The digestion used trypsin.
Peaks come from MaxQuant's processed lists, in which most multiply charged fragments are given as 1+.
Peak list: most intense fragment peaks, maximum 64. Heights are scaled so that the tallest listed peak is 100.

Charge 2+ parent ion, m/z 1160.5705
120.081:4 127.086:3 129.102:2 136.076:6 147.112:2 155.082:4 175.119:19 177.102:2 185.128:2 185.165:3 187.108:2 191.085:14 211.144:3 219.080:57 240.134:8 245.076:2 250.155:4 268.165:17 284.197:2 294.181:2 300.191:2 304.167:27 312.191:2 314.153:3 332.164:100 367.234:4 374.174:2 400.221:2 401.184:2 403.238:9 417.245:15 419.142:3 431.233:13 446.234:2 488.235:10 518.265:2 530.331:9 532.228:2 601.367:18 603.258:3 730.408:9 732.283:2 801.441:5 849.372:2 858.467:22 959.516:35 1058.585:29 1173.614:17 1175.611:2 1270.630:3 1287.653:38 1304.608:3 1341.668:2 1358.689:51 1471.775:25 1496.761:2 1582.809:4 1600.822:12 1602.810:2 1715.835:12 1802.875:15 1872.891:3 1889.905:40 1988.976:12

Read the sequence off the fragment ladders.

Precursor at m/z 1160.5705 and 2+, hence neutral mass 2319.126 Da.

y ions: C-terminus first, starting mass water plus a proton (19.018):
y1 175.119: +156.101 = R
y3 417.245: +242.126 = a mass that would fit E + L/I, or K + N
y4 530.331: +113.086 = L/I
y5 601.367: +71.036 = A
y6 730.408: +129.041 = E
y7 801.441: +71.033 = A
y8 858.467: +57.026 = G
y9 959.516: +101.049 = T
y10 1058.585: +99.069 = V
y11 1173.614: +115.029 = D
y12 1287.653: +114.039 = N
y13 1358.689: +71.036 = A
y14 1471.775: +113.086 = L/I
y15 1600.822: +129.047 = E
y16 1715.835: +115.013 = D
y17 1802.875: +87.040 = S
y18 1889.905: +87.030 = S
y19 1988.976: +99.071 = V
Delta (MH+ - last y): 331.16 = a gap (residues unknown)

b series, read from the N-terminus, starting from a proton (1.007):
b2 219.080: +218.073 = a mass that would fit A + M(+15.99), or M + S
b3 332.164: +113.084 = L/I
b4 431.233: +99.069 = V
b5 518.265: +87.032 = S
b? 849.372: +331.107 = a gap (residues unknown)

These singly charged ions give only part of the sequence: (218.073 Da)LVSSDELANDVTGAEAL(242.126 Da)R. L = Leu or Ile.

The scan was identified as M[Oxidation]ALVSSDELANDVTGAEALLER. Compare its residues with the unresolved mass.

M[Oxidation]A weighs 218.073, for the gap of 218.073.
LE weighs 242.127, for the gap of 242.126.
The whole peptide comes to 2319.126 Da, against 2319.126 measured.

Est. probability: 0.99
Interpreted peaks:
155.082  b2-CH4SO
175.119  y1
185.128  int. AL
187.108  int. VS
191.085  a2
219.080  b2
245.076  int. DE
268.165  b3-CH4SO
284.197  int. ALV
300.191  int. LVS
314.153  b3-H2O
332.164  b3
367.234  b4-CH4SO
400.221  y3-NH3
403.238  a4
417.245  y3
419.142  int. SSDE
431.233  b4
518.265  b5
530.331  y4
601.367  y5
730.408  y6
801.441  y7
849.372  b8
858.467  y8
959.516  y9
1058.585  y10
1173.614  y11
1270.630  y12-NH3
1287.653  y12
1341.668  y13-NH3
1358.689  y13
1471.775  y14
1582.809  y15-H2O
1600.822  y15
1715.835  y16
1802.875  y17
1872.891  y18-NH3
1889.905  y18
1988.976  y19